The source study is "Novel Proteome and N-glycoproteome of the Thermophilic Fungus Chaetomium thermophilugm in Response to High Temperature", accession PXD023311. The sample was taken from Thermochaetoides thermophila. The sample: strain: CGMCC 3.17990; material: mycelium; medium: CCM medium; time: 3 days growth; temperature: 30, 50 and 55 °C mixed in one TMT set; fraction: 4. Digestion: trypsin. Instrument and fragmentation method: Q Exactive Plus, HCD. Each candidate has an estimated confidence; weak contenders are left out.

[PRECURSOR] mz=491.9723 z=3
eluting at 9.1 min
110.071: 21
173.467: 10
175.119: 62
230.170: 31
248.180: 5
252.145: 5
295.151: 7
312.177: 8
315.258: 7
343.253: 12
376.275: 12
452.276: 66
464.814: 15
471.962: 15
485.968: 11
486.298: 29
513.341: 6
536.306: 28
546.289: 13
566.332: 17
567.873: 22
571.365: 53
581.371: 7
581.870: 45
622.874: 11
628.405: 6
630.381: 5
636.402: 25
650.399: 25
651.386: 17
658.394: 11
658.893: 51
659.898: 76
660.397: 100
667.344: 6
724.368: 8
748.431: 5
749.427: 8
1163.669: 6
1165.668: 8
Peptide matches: {"[+229.1629]-ILDK[+229.1629]PHHR": "very strong"}
Calculated monoisotopic mass: 1472.8982 Da
Error: -2.1 ppm
Matched intensity: 49%
Backbone bonds with an ion: 6 of 7
Protein match: glutamine--tRNA ligase (CTHT_0030930, G0S470)
Peak labels:
110.071,Imm-H
175.119,y1
230.170,tag ion
295.151,y2-NH3
312.177,y2
315.258,a1
343.253,b1
452.276,y5²⁺
464.814,b4²⁺
485.968,p-H2O³⁺
486.298,p-NH3³⁺
513.341,b5²⁺
546.289,y4
566.332,y7²⁺
571.365,b3
581.870,b6²⁺
650.399,b7²⁺